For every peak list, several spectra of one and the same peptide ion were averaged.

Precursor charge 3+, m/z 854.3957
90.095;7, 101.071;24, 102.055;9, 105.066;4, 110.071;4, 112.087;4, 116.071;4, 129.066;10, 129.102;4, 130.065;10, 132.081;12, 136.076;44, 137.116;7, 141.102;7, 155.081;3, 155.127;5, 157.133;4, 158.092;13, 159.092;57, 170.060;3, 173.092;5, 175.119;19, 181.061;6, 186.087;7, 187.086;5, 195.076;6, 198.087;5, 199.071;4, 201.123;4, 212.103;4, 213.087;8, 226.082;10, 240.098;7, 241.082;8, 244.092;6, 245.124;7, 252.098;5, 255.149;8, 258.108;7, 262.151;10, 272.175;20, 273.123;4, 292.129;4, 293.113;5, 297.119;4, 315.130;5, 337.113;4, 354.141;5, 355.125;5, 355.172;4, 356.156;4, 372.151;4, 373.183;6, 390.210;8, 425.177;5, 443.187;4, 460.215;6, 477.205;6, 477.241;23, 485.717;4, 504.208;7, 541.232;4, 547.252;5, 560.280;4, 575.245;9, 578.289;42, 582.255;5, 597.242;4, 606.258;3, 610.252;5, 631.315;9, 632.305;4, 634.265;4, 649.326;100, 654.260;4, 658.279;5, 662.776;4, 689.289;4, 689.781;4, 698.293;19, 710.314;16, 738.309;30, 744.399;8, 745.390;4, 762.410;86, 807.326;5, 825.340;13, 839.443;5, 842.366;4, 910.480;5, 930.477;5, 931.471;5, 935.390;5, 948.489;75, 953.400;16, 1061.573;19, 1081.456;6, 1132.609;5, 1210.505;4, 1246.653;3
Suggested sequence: GAYEMAYS(cam)QQENALWLATSQSR
Assignment confidence: favoured, 80%
Runners-up: GAYEMAYS(cam)QQENALWIATSQSR (outside chance, 20%)
Ions assigned (first sequence):
* 175.119 = y1
* 262.151 = y2
* 390.210 = y3
* 477.241 = y4
* 578.289 = y5
* 649.326 = y6
* 762.410 = y7
* 948.489 = y8
* 1061.573 = y9
* 1132.609 = y10
* 1246.653 = y11
* 129.066 = b2
* 292.129 = b3
* 158.092 = y1-NH3
* 245.124 = y2-NH3
* 373.183 = y3-NH3
* 460.215 = y4-NH3
* 560.280 = y5-H2O
* 631.315 = y6-H2O
* 632.305 = y6-NH3
* 744.399 = y7-H2O
* 745.390 = y7-NH3
* 930.477 = y8-H2O
* 931.471 = y8-NH3
* 101.071 = a2
* 155.081 = internal AT-H2O
* 173.092 = internal AT
* 186.087 = internal NA
* 226.082 = internal EN-H2O
* 240.098 = internal QE-H2O
* 244.092 = internal EN
* 258.108 = internal QE
* 273.123 = internal S(cam)Q
* 293.113 = internal YE
* 297.119 = internal ENA-H2O
* 315.130 = internal ENA
* 354.141 = internal QEN-H2O
* 372.151 = internal QEN
* 443.187 = internal QENA
* 102.055 = imm E
* 112.087 = imm R-NH3
* 136.076 = imm Y
* 159.092 = imm W

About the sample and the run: Organism of origin: Escherichia coli. Peptide fragmentation: HCD.